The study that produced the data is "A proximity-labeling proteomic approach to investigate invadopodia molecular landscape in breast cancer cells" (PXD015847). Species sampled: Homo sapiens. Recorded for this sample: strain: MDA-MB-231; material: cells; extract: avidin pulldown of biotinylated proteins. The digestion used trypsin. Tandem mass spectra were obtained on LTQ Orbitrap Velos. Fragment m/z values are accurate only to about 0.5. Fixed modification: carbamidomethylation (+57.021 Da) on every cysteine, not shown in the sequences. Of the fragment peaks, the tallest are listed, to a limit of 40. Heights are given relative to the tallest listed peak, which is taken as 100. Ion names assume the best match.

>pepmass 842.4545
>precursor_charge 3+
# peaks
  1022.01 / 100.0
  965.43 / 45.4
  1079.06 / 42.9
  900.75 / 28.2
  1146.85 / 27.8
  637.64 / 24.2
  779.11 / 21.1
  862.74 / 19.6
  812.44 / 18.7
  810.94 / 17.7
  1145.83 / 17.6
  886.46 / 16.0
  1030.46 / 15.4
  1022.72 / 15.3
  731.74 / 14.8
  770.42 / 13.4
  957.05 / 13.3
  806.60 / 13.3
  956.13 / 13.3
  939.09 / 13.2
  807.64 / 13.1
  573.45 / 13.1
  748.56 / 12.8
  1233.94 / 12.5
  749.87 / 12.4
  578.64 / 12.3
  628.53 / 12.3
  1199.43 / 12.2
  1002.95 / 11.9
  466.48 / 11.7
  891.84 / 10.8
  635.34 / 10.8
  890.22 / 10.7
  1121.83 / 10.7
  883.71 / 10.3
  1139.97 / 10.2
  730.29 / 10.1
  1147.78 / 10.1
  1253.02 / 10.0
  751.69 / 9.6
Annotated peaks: 731.74 -> y7; 862.74 -> y8 +M; 1145.83 -> y10 +PW; 637.64 -> y11 2+ +K; 779.11 -> y14 2+ +GII; 965.43 -> y17 2+ +EQ(deam)D; 1022.01 -> y18 2+ +L; 1079.06 -> y19 2+ +L; 1199.43 -> y22 2+ +GAL; 1139.97 -> b11; 1253.02 -> b12 +I; 466.48 -> b5-NH3; 578.64 -> b6-H2O; 1121.83 -> b11-H2O
Sequence: QGALLLEQ(deam)DGIIKPWMGGEISLR
Assignment confidence: 0.90
Formula: C113H185N29O34S
Calculated mass: 2524.3359 Da
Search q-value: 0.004
Source protein: Bifunctional ligase/repressor BirA (birA, P06709)
Residues: 295-317
Protein's organism: Escherichia coli
Observed mass: 2524.342 Da
Stretches of unproven order: G2-L4, E7-D9, G10-I11, P14-W15, G17-R23